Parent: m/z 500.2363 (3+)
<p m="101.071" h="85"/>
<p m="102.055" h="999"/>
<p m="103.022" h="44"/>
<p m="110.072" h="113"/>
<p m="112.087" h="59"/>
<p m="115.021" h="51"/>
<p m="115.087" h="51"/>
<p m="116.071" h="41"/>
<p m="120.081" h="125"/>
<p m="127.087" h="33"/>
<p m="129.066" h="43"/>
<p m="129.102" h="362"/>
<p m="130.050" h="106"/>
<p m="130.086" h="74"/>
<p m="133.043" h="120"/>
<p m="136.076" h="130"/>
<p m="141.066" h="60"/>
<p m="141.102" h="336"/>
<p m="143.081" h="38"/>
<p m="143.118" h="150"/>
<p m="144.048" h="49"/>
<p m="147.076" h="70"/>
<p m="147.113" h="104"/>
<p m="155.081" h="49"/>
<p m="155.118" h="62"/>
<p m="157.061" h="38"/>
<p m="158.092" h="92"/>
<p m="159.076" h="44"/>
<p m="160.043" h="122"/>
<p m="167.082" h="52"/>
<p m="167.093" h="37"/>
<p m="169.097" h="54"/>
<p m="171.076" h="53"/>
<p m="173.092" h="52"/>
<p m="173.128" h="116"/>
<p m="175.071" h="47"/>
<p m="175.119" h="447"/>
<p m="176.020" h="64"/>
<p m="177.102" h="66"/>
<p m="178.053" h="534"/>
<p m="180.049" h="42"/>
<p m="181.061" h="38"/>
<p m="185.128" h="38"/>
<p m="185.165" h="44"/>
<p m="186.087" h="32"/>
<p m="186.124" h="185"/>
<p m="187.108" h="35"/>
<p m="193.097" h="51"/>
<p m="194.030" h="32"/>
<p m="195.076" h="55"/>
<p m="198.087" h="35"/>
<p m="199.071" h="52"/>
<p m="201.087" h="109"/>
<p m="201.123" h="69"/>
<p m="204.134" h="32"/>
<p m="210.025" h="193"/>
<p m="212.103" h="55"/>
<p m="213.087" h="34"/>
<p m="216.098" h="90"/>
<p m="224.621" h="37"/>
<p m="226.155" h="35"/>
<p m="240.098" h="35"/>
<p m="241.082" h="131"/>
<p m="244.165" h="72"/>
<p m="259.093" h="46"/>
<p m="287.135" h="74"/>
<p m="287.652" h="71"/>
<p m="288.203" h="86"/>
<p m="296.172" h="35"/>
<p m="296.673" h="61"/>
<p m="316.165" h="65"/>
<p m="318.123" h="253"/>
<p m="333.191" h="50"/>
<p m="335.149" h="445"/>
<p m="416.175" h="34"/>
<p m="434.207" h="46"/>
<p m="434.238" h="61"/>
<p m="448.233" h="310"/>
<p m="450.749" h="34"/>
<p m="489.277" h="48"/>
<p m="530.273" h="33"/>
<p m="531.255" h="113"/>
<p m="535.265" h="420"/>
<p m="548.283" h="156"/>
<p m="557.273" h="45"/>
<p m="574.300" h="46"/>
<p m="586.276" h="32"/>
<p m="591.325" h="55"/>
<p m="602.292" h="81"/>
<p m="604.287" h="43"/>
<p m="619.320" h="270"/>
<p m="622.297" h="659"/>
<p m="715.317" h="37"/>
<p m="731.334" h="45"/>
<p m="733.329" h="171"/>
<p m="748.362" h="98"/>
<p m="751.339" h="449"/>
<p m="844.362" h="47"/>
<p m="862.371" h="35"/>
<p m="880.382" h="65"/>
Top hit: (+57.02)-KFTNAEESSIC(+57.02)R
Chance of being right: 90%
Other possibilities: none
PTMs: carbamidomethylation on the N-terminus and carbamidomethylation on C11; Theoretical neutral mass: 1497.6882 Da; Error: -0.7 ppm; Cleavages seen: 11 of 11; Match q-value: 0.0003; Precursor neutral mass: 1497.687 Da; Residues whose order the peaks leave open: none
Peak identities: 102.055 -> immonium E, 622.297 -> y5, 751.339 -> y6, 175.119 -> y1, 335.149 -> y2, 535.265 -> y4, 448.233 -> y3, 619.320 -> b5, 318.123 -> y2-17, 186.124 -> b1, 733.329 -> y6-18, 548.283 -> b4, 241.082 -> int EE-18, 120.081 -> immonium F, 133.043 -> immonium C(cam), 173.128 -> int SI-28, 531.255 -> b4-17, 201.087 -> int AE, 748.362 -> b6, 158.092 -> y1-17, 216.098 -> int TN, 602.292 -> b5-17, 287.135 -> int TNA, 147.076 -> int SS-28, 201.123 -> int SI, 316.165 -> b2-17, 880.382 -> y7, 434.238 -> b3, 112.087 -> immonium R-17, 591.325 -> a5, 173.092 -> int AE-28, 333.191 -> b2, 175.071 -> int SS, 259.093 -> int EE, 731.334 -> b6-17, 604.287 -> y5-18, 157.061 -> int SS-18, 224.621 -> y3^2+, 862.371 -> y7-18, 198.087 -> int TN-18, 416.175 -> int TNAE, 530.273 -> b4-18, 186.087 -> int NA

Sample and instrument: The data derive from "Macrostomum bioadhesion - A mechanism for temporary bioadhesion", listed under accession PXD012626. Organism: Macrostomum lignano. Conditions of this sample: strain: DV1; material: adhesive footprints. Enzyme used for proteolysis: trypsin. The fragmentation method was HCD, and the measurements were made on Q Exactive.